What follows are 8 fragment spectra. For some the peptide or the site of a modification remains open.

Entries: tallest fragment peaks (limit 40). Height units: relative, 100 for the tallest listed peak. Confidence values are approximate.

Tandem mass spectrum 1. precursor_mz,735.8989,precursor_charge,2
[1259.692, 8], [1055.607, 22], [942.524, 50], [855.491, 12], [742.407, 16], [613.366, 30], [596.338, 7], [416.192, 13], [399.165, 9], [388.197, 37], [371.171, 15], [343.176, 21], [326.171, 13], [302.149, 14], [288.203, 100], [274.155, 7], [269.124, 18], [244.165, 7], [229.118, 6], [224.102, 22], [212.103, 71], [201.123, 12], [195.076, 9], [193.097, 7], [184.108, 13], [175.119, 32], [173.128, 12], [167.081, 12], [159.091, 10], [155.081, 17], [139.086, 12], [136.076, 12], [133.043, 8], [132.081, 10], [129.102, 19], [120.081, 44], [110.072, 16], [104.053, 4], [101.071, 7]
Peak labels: 288.203 (y2), 212.103 (b2), 942.524 (y8), 120.081 (immonium F), 388.197 (a4), 175.119 (y1), 613.366 (y5), 1055.607 (y9), 269.124 (b3), 155.081 (internal-PG), 742.407 (y6), 302.149 (internal-PGF), 416.192 (b4), 184.108 (a2), 326.171 (internal-PLD), 855.491 (y7), 201.123 (internal-LS), 173.128 (internal-LS-CO), 1259.692 (y11), 596.338 (y5-NH3), 229.118 (internal-LD)
Best match: (cam)-GPGFLSIEPLDLR
Assignment confidence: tentative
Neutral mass: 1469.783 Da

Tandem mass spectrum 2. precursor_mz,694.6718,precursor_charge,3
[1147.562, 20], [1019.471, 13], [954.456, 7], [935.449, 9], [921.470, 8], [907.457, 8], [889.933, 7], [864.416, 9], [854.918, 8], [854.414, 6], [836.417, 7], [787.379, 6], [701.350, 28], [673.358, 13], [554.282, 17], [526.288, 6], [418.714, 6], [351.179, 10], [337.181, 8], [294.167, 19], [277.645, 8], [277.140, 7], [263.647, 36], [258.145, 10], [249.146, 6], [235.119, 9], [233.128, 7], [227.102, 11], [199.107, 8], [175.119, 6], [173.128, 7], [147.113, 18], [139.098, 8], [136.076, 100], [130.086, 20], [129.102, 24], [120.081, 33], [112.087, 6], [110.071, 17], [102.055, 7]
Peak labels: 136.076 (immonium Y), 120.081 (immonium F), 701.350 (b5), 129.102 (y1-H2O), 1147.562 (y9), 130.086 (y1-NH3), 294.167 (b2), 147.113 (y1), 110.071 (immonium H), 554.282 (b4), 673.358 (a5), 351.179 (b5++), 258.145 (y2-H2O), 935.449 (b7), 235.119 (internal-HP), 864.416 (b6), 277.645 (b4++), 907.457 (a7), 954.456 (y15-H2O++), 102.055 (immonium E), 836.417 (a6), 277.140 (b2-NH3), 526.288 (a4), 112.087 (immonium R-NH3)
Best match: RHPYFYAPELLYYAEK with a sodium ion in place of a proton (+21.982 Da) (unlocalised)
Assignment confidence: tentative
Neutral mass: 2080.994 Da

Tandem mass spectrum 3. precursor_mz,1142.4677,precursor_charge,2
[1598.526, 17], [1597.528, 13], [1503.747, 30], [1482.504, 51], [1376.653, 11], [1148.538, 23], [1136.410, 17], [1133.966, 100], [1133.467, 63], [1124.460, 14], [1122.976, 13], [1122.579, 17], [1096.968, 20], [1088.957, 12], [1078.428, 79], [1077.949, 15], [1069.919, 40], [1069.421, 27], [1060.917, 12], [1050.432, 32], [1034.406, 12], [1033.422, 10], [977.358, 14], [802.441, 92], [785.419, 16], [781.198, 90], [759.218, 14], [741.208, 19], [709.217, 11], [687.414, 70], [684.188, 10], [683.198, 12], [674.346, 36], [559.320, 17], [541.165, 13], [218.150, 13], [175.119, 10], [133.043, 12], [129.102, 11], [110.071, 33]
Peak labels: 1133.966 (precursor-NH3++), 802.441 (y7), 781.198 (b6), 687.414 (y6), 1133.467 (precursor-H2O++), 1482.504 (b12), 1069.919 (b18++ isotope), 110.071 (immonium H), 1503.747 (y13), 1069.421 (b18++), 1148.538 (y10), 1598.526 (b13 isotope), 1136.410 (b9), 785.419 (y7-NH3), 1077.949 (y18++), 977.358 (b16++), 1597.528 (b13), 218.150 (y2), 133.043 (immonium C(cam)), 129.102 (y1-H2O)
Best match: EC(cam)C(cam)HGDLLEC(cam)ADDRAELAK and a sodium ion in place of a proton (+21.982 Da), position not fixed by the fragments
Assignment confidence: tentative
Neutral mass: 2282.921 Da

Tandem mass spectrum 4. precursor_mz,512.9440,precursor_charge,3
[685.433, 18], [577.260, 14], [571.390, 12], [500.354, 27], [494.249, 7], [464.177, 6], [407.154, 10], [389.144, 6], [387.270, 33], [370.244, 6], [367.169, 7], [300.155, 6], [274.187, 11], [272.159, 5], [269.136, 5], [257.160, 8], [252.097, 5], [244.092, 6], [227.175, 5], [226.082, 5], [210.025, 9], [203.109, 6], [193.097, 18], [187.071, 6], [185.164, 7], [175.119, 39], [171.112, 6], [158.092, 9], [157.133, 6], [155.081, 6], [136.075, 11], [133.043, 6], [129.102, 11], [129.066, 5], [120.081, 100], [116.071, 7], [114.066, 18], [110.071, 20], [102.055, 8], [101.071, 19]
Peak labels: 120.081 (immonium F), 175.119 (y1), 387.270 (y3), 500.354 (y4), 101.071 (immonium Q), 685.433 (y6), 577.260 (b5), 571.390 (y5), 274.187 (y2), 136.075 (immonium Y), 407.154 (internal-GEYG), 158.092 (y1-NH3), 257.160 (y2-NH3), 102.055 (immonium E), 171.112 (b1), 187.071 (internal-GE), 370.244 (y3-NH3), 227.175 (internal-LI)
Best match: (cam)-LGEYGFQNALIVR
Assignment confidence: speculative
Alternatives: (cam)-LGEYGFQNAILVR, speculative
Neutral mass: 1535.810 Da

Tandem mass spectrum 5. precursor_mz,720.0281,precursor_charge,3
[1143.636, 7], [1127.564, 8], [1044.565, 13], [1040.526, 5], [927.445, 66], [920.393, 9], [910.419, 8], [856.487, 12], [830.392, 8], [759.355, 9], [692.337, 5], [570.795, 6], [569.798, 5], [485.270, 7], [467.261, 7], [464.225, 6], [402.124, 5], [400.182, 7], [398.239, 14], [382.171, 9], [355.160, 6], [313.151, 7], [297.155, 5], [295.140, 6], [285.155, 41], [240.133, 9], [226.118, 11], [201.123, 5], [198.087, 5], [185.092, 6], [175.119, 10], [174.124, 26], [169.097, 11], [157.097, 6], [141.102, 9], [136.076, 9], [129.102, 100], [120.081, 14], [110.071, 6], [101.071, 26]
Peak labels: 129.102 (a1), 927.445 (y8), 285.155 (b2), 101.071 (immonium Q), 398.239 (b3), 120.081 (immonium F), 169.097 (internal-PA), 175.119 (y1), 141.102 (internal-PA-CO), 759.355 (y6), 830.392 (y7), 1127.564 (y10), 910.419 (y8-NH3), 400.182 (internal-SPSQ), 313.151 (internal-PSQ), 467.261 (b4-H2O), 485.270 (b4), 157.097 (b1), 295.140 (internal-PSQ-H2O), 185.092 (internal-SP), 464.225 (y8++), 110.071 (immonium H), 1040.526 (y9), 201.123 (internal-LS)
Best match: (cam)-VQLSFSPSQSLPASQTHMR
Assignment confidence: good
Monoisotopic mass: 2157.0637 Da | Matched intensity: 73% | Protein's organism: Rattus norvegicus | Neutral mass: 2157.062 Da

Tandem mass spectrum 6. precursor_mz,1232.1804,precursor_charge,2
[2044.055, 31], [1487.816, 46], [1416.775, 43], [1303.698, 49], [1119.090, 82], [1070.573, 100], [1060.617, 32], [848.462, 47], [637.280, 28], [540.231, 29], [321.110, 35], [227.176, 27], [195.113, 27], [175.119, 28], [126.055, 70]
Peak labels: 1070.573 (y19++), 1119.090 (y20++), 1303.698 (y11), 848.462 (y7), 1487.816 (y13), 1416.775 (y12), 1060.617 (y9), 540.231 (internal-PPSEE), 637.280 (internal-PPPSEE), 175.119 (y1), 195.113 (internal-PP), 227.176 (b2)
Best match: LLPPPSEELALNELVSLTC(cam)LVR
Assignment confidence: good
Monoisotopic mass: 2462.3454 Da | Matched intensity: 80% | Neutral mass: 2462.346 Da | Peptide ends: one end was not made by the enzyme

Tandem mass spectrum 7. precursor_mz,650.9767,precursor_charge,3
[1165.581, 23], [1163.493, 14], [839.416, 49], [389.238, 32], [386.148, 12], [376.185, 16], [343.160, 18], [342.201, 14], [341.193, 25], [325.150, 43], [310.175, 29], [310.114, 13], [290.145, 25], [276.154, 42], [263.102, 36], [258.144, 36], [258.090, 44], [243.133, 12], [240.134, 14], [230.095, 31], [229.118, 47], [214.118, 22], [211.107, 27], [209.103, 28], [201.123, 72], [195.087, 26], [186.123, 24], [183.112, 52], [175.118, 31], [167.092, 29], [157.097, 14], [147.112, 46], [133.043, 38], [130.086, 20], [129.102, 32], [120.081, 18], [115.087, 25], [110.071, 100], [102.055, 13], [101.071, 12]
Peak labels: 110.071 (immonium H), 201.123 (a2), 839.416 (y6), 229.118 (b2), 147.112 (y1), 258.090 (internal-PC(cam)), 325.150 (b3-H2O), 133.043 (immonium C(cam)), 129.102 (y1-H2O), 230.095 (internal-PC(cam)-CO), 211.107 (b2-H2O), 341.193 (y2), 186.123 (internal-VN-CO), 1165.581 (y9), 214.118 (internal-VN), 130.086 (y1-NH3), 343.160 (b3), 102.055 (a1), 101.071 (immonium Q), 386.148 (internal-QPC(cam))
Best match: EVNVSPC(cam)PTQPC(cam)QLH(cam)K
Assignment confidence: tentative
Neutral mass: 1949.908 Da

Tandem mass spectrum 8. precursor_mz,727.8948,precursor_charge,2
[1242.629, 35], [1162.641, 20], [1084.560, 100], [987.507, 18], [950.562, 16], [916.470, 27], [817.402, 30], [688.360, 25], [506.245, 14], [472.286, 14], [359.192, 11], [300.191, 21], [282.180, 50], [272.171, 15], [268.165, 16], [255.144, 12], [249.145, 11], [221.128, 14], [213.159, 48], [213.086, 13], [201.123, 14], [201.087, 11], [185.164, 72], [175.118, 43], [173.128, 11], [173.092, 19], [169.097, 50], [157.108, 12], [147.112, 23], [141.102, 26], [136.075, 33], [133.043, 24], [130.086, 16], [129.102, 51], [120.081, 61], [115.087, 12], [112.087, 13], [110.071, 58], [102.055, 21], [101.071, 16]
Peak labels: 1084.560 (y10), 185.164 (a2), 282.180 (b3-H2O), 169.097 (internal-AP), 213.159 (b2), 175.118 (y1), 1242.629 (y12), 817.402 (y7), 916.470 (y8), 141.102 (internal-AP-CO), 688.360 (y6), 102.055 (immonium E), 300.191 (b3), 987.507 (y9), 268.165 (internal-PAV), 272.171 (y2), 472.286 (y4), 201.123 (internal-LS), 112.087 (immonium R-NH3), 157.108 (y1-H2O), 255.144 (y2-NH3), 173.128 (internal-LS-CO)
Best match: VLSAPAVESELSPR
Assignment confidence: firm
Monoisotopic mass: 1453.7777 Da | Matched intensity: 61% | Protein's organism: Rattus norvegicus | Neutral mass: 1453.775 Da | Peptide ends: one end was not made by the enzyme

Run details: The specimen is from Rattus norvegicus. The study defines the protein composition of scent marks deposited by female rats and compares it with voided urine and clitoral gland extracts to identify the tissue origin of scent proteins. Samples come from Brown Norway and Wistar Han laboratory females and from wild-caught females, and were analysed by label-free quantitative proteomics. Digested with trypsin.